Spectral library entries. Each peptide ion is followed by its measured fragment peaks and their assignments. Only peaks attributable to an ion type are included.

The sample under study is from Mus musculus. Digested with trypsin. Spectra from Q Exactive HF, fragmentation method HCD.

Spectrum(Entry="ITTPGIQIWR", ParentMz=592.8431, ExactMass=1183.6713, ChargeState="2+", ions=[(159.091,14,"imm. W"),(175.119,45,"y1"),(187.144,37,"a2"),(197.128,84,"b2-H2O"),(215.139,30,"b2"),(268.166,9,"internal PGI"),(298.177,27,"b3-H2O"),(344.170,8,"y2-NH3"),(361.197,17,"y2"),(396.223,13,"internal PGIQ"),(435.253,72,"y7(2+)"),(474.281,13,"y3"),(476.772,15,"y8-H2O(2+)"),(485.776,9,"y8(2+)"),(602.342,31,"y4"),(715.426,31,"y5"),(772.446,45,"y6"),(869.499,100,"y7"),(970.545,20,"y8")])
ID confidence: near certain, 99%

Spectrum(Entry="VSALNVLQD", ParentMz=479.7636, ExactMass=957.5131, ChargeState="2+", ions=[(134.045,55,"y1"),(159.113,18,"a2"),(169.097,24,"b2-H2O"),(187.107,18,"b2"),(240.134,56,"b3-H2O"),(244.093,100,"y2-H2O"),(245.076,93,"y2-NH3"),(258.145,34,"b3"),(262.102,29,"y2"),(299.173,23,"internal ALN"),(327.202,26,"internal LNV"),(371.230,16,"b4"),(467.258,21,"b5-H2O"),(468.245,37,"b5-NH3"),(485.273,42,"b5"),(567.313,20,"b6-NH3"),(584.339,26,"b6")])
ID confidence: near certain, 99%

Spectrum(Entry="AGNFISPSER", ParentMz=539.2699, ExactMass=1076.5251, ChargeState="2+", ions=[(120.081,60,"imm. F"),(129.066,17,"b2"),(158.092,10,"y1-NH3"),(175.119,68,"y1"),(243.109,40,"b3"),(319.140,7,"internal GNF"),(362.183,24,"a4"),(390.175,13,"b4"),(471.221,8,"y4-NH3"),(488.247,28,"y4"),(575.279,100,"y5"),(688.364,63,"y6"),(835.428,19,"y7")])
ID confidence: near certain, 99%